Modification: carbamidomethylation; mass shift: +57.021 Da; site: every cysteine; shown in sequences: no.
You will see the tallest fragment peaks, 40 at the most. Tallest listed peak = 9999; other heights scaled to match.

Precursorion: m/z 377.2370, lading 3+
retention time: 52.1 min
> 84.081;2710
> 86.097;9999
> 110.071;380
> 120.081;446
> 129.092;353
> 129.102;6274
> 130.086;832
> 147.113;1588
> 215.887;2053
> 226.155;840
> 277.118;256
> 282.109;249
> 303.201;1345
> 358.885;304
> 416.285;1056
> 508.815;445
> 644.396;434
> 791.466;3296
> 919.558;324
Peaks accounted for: 147.113 y1, 303.201 y3, 416.285 y4, 644.396 y6, 791.466 y7, 919.558 y8, 508.815 y9²⁺, 129.102 y1-H2O, 130.086 y1-NH3, 226.155 internal PK, 277.118 internal FE, 84.081 immonium K-NH3, 86.097 immonium L/I, 120.081 immonium F
Plausible peptides:
1. IPKFEVIGVK | 0.99
Mods: none
Mass error: -1.3 ppm
Matched intensity: 90%
From protein: DUF4230 domain-containing protein (IGS65_009365, A0AAX1K285)
Species: Streptococcus mutans
Precursor neutral mass: 1128.689 Da
Order not fixed by the main ion series: E5-V6, G8-V9

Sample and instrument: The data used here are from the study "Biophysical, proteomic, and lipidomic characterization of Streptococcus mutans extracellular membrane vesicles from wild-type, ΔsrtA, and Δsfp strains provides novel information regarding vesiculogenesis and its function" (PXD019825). In terms of species, the sample is from Streptococcus mutans serotype C. Sample details: material: cytoplasmic membrane; medium: Terleckyj defined medium; genotype: srtA deletion. Protease for the digest: trypsin. Data were collected on Q Exactive HF.